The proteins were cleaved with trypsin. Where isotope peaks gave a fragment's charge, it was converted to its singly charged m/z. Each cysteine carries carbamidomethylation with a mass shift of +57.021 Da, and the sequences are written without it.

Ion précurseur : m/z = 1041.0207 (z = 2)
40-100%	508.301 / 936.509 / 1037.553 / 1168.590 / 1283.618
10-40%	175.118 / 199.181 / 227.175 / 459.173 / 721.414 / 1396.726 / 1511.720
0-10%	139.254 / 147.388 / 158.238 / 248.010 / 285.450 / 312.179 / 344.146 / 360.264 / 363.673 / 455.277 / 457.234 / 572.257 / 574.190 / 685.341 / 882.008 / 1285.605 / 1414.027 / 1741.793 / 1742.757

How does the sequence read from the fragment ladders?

Given a precursor m/z of 1041.0207 and a charge of 2+, the neutral mass equals 2080.027 Da.

From a start of water plus a proton (19.018), the y ions read from the C-terminal end:
y1 175.118: +156.100 = R
y2 312.179: +137.061 = H
y4 508.301: +196.122 = perhaps P + V (order unknown)
y 721.414: +213.113 = perhaps G + R, or N + V (order unknown)
y 936.509: +215.095 = perhaps N + T, or Q + S (order unknown)
y 1037.553: +101.044 = T
y 1168.590: +131.037 = M
y 1283.618: +115.028 = D
y 1511.720: +228.102 = perhaps D + L/I, or E + V, or M + P, or N + N (order unknown)
y 1741.793: +230.073 = perhaps D + D, or E + T (order unknown)
Subtracting the last y ion from MH+: 339.24 = an unresolved gap

The b series is read from the N-terminus and starts from a proton (1.007):
b2 227.175: +226.168 = a mass that would fit L/I + L/I
b 685.341: +458.166 = an unresolved gap

Joining the ladders at b 227.175 and y 1741.793: 113.07 = L/I
Joining the ladders at b 685.341 and y 1511.720: 115.02 = D
Joining the ladders at b 685.341 and y 1283.618: 113.08 = L/I

So far the sequence reads <gap 226.168>L<gap 230.073>DLDMT<gap 215.095><gap 213.113><gap 196.122>HR, with masses in place of the unread parts. Mass does not tell L from I, so L stands for either.

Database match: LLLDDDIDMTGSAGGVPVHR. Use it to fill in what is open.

The gap of 226.168 is LL, calculated 226.168.
The gap of 230.073 is DD, calculated 230.054.
The gap of 215.095 is GSA, calculated 215.091.
The gap of 213.113 is GGV, calculated 213.111.
The gap of 196.122 is PV, calculated 196.121.
Whole peptide: calculated 2080.026 Da, measured 2080.027.

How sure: 0.99
Matched peaks: {"y1 +R": 175.118, "y2 +H": 312.179, "y4 +PV": 508.301, "y7 +GGV": 721.414, "y10 +GSA": 936.509, "y11 +T": 1037.553, "y12 +M": 1168.590, "y13 +D": 1283.618, "y14 +I": 1396.726, "y15 +D": 1511.720, "y17 +DD": 1741.793, "b2 +LL": 227.175, "b6": 685.341, "a2": 199.181, "LDD internal": 344.146, "LLDD internal": 457.234, "LDDD internal": 459.173}